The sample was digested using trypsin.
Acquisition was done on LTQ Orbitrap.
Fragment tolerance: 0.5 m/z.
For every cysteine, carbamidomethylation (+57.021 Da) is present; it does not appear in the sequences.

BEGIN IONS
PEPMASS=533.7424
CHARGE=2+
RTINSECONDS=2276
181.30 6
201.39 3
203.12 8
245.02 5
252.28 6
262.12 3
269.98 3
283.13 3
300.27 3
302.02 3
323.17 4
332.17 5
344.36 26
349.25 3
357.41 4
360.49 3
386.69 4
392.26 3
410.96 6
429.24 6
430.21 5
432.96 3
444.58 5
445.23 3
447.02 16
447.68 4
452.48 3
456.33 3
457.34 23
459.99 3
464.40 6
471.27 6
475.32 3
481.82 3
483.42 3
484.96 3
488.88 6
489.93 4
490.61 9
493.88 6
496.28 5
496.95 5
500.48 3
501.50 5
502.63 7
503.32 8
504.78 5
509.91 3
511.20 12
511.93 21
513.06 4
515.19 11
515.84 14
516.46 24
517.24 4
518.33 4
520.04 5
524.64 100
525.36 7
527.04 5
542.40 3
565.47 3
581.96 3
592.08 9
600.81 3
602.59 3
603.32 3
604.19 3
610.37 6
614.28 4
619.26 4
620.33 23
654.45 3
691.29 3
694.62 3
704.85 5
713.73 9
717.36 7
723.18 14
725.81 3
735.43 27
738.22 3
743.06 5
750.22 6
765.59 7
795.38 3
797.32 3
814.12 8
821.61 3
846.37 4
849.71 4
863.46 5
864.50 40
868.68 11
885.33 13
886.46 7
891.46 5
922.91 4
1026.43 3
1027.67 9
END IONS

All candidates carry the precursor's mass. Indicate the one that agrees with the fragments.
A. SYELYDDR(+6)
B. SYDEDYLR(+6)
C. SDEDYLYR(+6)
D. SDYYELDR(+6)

Result: C, SDEDYLYR(+6). Matching the b and y ions to the spectrum gives 5 for A, 5 for B, 14 for C and 7 for D.

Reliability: almost certain
Fragment ions:
524.64	p-H2O++
864.50	y6
735.43	y5
344.36	y2
620.33	y4
457.34	y3
447.02	b4
723.18	b6
490.61	y7++
592.08	b5-H2O
203.12	b2
181.30	y1
429.24	b4-H2O
610.37	b5
332.17	b3